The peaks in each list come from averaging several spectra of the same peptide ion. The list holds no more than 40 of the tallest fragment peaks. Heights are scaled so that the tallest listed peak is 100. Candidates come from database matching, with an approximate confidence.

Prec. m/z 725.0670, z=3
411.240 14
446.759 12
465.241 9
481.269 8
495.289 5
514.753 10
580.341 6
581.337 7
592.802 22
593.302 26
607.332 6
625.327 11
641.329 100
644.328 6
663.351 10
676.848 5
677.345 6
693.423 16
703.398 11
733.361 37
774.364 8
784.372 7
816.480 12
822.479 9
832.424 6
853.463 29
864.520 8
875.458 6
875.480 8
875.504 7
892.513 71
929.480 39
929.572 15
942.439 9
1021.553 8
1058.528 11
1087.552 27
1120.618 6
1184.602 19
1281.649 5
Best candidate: APLAQVLQAPPPDSIQIETGK
Assignment confidence: high
Modifications: none | Chemical formula: C97H161N25O31 | Calculated mass: 2172.1790 Da | Intensity explained: 51% | Stretches of unproven order: A1-Q5, P12-D13, S14-K21
Assignments:
411.240 14 ?
446.759 12 ?
465.241 9 ?
481.269 8 b5
495.289 5 ?
514.753 10 ?
580.341 6 b6
581.337 7 ?
592.802 22 y11^2
593.302 26 y11^2 iso1
607.332 6 ?
625.327 11 ?
641.329 100 y12^2
644.328 6 ?
663.351 10 ?
676.848 5 y13^2
677.345 6 y13^2 iso1
693.423 16 b7
703.398 11 ?
733.361 37 ?
774.364 8 ?
784.372 7 ?
816.480 12 ?
822.479 9 ?
832.424 6 ?
853.463 29 ?
864.520 8 a9
875.458 6 ?
875.480 8 y8
875.504 7 ?
892.513 71 b9
929.480 39 ?
929.572 15 ?
942.439 9 ?
1021.553 8 ?
1058.528 11 ?
1087.552 27 y10
1120.618 6 ?
1184.602 19 y11
1281.649 5 y12

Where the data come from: Taxon: Zea mays. Precursors were fragmented using CID.